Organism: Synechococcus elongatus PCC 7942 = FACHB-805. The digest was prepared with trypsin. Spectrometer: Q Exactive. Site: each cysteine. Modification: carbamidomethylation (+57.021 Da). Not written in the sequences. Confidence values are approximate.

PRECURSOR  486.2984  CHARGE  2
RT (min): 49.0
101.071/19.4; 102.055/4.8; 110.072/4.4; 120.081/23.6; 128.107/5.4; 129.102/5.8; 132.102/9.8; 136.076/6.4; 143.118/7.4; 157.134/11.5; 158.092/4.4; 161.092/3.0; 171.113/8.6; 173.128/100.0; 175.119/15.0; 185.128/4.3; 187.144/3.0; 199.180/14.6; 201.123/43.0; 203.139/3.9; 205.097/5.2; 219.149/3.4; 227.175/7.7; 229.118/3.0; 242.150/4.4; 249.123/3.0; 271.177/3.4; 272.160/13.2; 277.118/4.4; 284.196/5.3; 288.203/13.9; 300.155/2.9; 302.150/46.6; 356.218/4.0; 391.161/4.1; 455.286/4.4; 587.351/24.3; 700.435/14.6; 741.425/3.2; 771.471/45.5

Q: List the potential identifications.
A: {"TVALGLELR": "99%"}

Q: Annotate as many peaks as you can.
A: 102.055 = immonium E, 143.118 = internal VA-CO, 157.134 = internal AL-CO, 158.092 = y1-NH3+, 171.113 = internal VA, 173.128 = a2+, 175.119 = y1+, 185.128 = internal AL, 201.123 = b2+, 242.150 = internal ALG, 271.177 = y2-NH3+, 272.160 = b3+, 284.196 = internal VAL, 288.203 = y2+, 300.155 = internal GLE, 356.218 = internal LEL, 587.351 = y5+, 700.435 = y6+, 771.471 = y7+

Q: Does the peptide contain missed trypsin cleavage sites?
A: None present.

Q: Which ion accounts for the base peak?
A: mz=173.128; ion=a2+; description=the first 2 residues (TV), charge 1+, minus CO

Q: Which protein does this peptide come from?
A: ORF 3 (Synpcc7942_1429, Q57311), residues 2 to 10.

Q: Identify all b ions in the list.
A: b2 and b3.